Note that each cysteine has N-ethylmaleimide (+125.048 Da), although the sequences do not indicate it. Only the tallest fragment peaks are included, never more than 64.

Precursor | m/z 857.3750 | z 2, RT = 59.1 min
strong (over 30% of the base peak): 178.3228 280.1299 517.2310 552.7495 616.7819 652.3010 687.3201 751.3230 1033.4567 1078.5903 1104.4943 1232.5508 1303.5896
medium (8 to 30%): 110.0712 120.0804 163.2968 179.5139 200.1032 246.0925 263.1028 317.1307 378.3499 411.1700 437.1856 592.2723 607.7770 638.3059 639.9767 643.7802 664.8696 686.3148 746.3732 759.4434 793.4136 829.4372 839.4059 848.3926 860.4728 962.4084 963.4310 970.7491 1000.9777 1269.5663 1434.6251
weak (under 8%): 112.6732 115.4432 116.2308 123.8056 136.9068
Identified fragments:
280.13 y2 +NF
411.17 y3 +M
963.43 y9
751.32 b6
962.41 b8 +PN
1033.46 b9 +A
517.23 b9^2
1104.49 b10 +A
552.75 b10^2
1232.55 b11 +Q
616.78 b11^2
1303.59 b12 +A
652.30 b12^2
1434.63 b13 +M
263.10 y2-17
607.78 b11-18^2
643.78 b12-17^2
200.10 internal AQ
246.09 internal MN
317.13 internal AMN
110.07 imm(H)
120.08 imm(F)
Peptide: INHSCAPNAAQAMNF - 99%
Mods: only the fixed ones
Calculated mass: 1712.7399 Da
Precursor mass error: -2.6 ppm
Intensity explained: 59%
Backbone bonds with an ion: 7 of 14
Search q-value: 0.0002
Peptide ends: one end was not made by the enzyme

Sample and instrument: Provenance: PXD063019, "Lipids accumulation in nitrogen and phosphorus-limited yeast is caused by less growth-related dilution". Species in the dataset: Yarrowia lipolytica and Rhodotorula toruloides. The sample: strain: IFO0880; material: cells; method: label-free data-dependent acquisition, Orbitrap Fusion Lumos. Proteolysis: trypsin. Dissociation method: HCD.